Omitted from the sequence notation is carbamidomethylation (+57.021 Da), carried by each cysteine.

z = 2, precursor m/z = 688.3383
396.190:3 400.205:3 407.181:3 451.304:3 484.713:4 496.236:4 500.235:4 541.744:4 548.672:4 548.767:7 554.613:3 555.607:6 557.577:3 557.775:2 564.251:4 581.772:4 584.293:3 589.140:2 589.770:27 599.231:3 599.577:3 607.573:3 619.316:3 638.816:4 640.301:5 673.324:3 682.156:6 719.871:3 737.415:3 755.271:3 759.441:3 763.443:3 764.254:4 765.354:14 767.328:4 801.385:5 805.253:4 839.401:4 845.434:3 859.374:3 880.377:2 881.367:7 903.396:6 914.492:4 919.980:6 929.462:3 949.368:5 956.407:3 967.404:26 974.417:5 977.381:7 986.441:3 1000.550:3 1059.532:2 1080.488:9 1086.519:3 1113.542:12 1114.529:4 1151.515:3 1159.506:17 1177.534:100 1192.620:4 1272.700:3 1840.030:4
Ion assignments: 765.354 y7, 880.377 y8 +D, 967.404 y9 +S, 1080.488 y10 +I, 1177.534 y11 +P, 638.816 y12++ +V, 1113.542 y11-CH4SO, 673.324 PISDM(+15.99)I internal
Putative peptide: VVPISDM(+15.99)IEGDGK
Confidence: 0.99
Modified residues: oxidation on M7
Error: -5.8 ppm
Share of listed intensity explained: 41%
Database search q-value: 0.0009
Neutral mass: 1374.662 Da
Stretches of unproven order: M7-K13

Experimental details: Enzymatic digestion was performed using trypsin. Spectrometer: timsTOF Pro.